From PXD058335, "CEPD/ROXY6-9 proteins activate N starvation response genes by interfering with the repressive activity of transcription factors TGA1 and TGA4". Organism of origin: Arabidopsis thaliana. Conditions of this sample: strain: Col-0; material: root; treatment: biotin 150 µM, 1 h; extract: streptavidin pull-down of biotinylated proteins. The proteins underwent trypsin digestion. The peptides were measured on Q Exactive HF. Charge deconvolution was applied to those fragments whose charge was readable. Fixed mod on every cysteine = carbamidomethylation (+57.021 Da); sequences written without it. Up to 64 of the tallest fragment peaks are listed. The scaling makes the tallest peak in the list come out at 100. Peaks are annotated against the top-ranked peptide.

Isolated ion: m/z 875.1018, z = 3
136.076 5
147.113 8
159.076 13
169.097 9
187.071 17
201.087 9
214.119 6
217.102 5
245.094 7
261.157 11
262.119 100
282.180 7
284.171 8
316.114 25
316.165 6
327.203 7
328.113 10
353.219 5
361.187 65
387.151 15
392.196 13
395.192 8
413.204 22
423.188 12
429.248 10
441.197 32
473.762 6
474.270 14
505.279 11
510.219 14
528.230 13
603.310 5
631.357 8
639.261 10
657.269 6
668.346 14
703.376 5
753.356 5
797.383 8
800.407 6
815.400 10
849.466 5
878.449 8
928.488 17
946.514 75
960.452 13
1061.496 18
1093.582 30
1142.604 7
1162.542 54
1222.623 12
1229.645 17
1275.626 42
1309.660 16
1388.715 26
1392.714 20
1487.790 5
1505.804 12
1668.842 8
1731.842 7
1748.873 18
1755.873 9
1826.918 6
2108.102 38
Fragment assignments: y7 815.400 | y8 +L 928.488 | y10 +TI 1142.604 | y11 +S 1229.645 | y12 +Y 1392.714 | y13 +L 1505.804 | y14 +Y 1668.842 | y15 +S 1755.873 | y15(2+) 878.449 | y16 +A 1826.918 | y19 +PAL 2108.102 | b2 +DA 187.071 | b3 +E 316.114 | b4 +A 387.151 | y13-H2O 1487.790 | a2 159.076 | PAL internal 282.180 | PALA internal 353.219 | PALASY internal 603.310 | imm(Y) 136.076
Ranking:
  DAEAEPALASYLYSTILSHSSLER (99%)
Modifications: none; Precursor error: +0.9 ppm; Explained intensity: 24%; Bonds covered: 13 of 23; Observed mass: 2622.284 Da; Order not shown by the fragments: D1-A2, P6-L8, T15-I16, S18-R24